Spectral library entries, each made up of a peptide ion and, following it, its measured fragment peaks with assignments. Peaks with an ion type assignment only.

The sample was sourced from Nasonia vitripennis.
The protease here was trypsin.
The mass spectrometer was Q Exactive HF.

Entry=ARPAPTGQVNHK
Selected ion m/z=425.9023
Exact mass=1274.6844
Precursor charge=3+
396.236 : 1000 (b4)
129.102 : 852 (y1-H2O)
682.365 : 273 (y6)
110.072 : 204 (immonium H)
147.113 : 202 (y1)
247.147 : 186 (b5 2+)
497.285 : 169 (y4)
398.215 : 151 (y3)
130.086 : 143 (y1-NH3)
228.145 : 127 (b2)
211.118 : 124 (b2-NH3)
284.172 : 121 (y2)
594.334 : 119 (b6)
101.071 : 104 (immonium Q)
419.894 : 100 (precursor-H2O 3+)
779.414 : 100 (b8)
288.665 : 94 (b6-H2O 2+)
783.410 : 89 (y7)
266.159 : 82 (y2-H2O)
368.240 : 81 (a4)
608.310 : 81 (y5-NH3)
625.338 : 48 (y5)
169.098 : 47 (internal PA)
304.662 : 41 (y5-NH3 2+)
480.258 : 39 (y4-NH3)
566.341 : 37 (a6)
317.175 : 35 (b7-H2O 2+)
351.178 : 34 (internal VNH)
556.788 : 33 (b11-NH3 2+)
186.087 : 33 (internal GQ)
297.672 : 28 (b6 2+)
252.109 : 27 (internal NH)
141.102 : 25 (internal PA-CO)
Estimated probability: 99%

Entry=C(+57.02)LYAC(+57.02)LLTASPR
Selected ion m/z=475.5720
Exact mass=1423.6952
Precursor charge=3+
531.288 : 1000 (y5)
430.241 : 338 (y4)
246.127 : 301 (a2)
644.374 : 214 (y6)
175.119 : 166 (y1)
133.043 : 163 (a1)
255.145 : 158 (y2-NH3)
274.122 : 155 (b2)
136.076 : 154 (immonium Y)
359.203 : 152 (y3)
437.185 : 151 (b3)
668.252 : 144 (b5)
508.220 : 129 (b4)
626.362 : 126 (y6-H2O)
187.144 : 118 (internal LT-CO)
197.128 : 91 (internal LT-H2O)
215.139 : 82 (internal LT)
272.172 : 74 (y2)
395.138 : 71 (internal YAC(+57.02))
781.336 : 61 (b6)
739.451 : 56 (y7-H2O)
753.347 : 53 (a6)
342.176 : 50 (y3-NH3)
232.076 : 42 (internal AC(+57.02))
207.112 : 42 (y4-NH3 2+)
145.097 : 35 (internal TA-CO)
173.092 : 35 (internal TA)
513.276 : 34 (y5-H2O)
899.474 : 33 (y8-H2O)
412.227 : 32 (y4-H2O)
450.242 : 31 (y8-H2O 2+)
235.108 : 30 (internal YA)
266.148 : 27 (y5 2+)
Estimated probability: 99%

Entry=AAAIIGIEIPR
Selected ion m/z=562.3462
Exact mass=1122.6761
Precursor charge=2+
684.403 : 1000 (y6)
797.487 : 845 (y7)
214.118 : 709 (b3)
86.097 : 434 (immonium L/I)
327.202 : 396 (b4)
299.207 : 336 (a4)
143.081 : 285 (b2)
157.133 : 182 (internal AI-CO)
627.383 : 140 (y5)
514.298 : 136 (y4)
385.255 : 132 (y3)
272.172 : 118 (y2)
115.087 : 107 (a2)
910.574 : 101 (y8)
981.609 : 90 (y9)
185.129 : 88 (internal AI)
255.144 : 77 (y2-NH3)
199.180 : 74 (internal II-CO)
256.165 : 71 (internal AAI)
175.120 : 59 (y1)
227.175 : 42 (internal II)
369.247 : 35 (internal AAII)
300.153 : 32 (internal GIE)
284.195 : 19 (internal IIG)
211.145 : 13 (internal IP)
84.045 : 13 (immonium E-H2O)
243.133 : 12 (internal IE)
Estimated probability: 99%

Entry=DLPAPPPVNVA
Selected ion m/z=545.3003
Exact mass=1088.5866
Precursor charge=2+
201.123 : 1000 (a2)
86.097 : 841 (immonium L/I)
505.276 : 574 (internal PPPVN)
693.392 : 439 (y7)
391.233 : 408 (internal PPPV)
559.323 : 360 (internal PAPPPV)
189.123 : 346 (y2)
229.118 : 303 (b2)
326.170 : 250 (b3)
87.056 : 244 (immonium N)
363.200 : 220 (internal PAPP)
596.340 : 196 (y6)
604.344 : 133 (internal PPPVNV)
311.171 : 121 (internal PVN)
901.476 : 119 (b9)
460.255 : 100 (internal PAPPP)
482.259 : 46 (y5-NH3)
494.260 : 46 (b5)
499.290 : 45 (y5)
397.207 : 42 (b4)
787.435 : 41 (b8)
676.362 : 39 (y7-NH3)
884.443 : 38 (b9-NH3)
408.221 : 37 (internal PPVN)
873.479 : 33 (a9)
303.170 : 31 (y3)
591.319 : 28 (b6)
90.055 : 25 (y1)
Estimated probability: 99%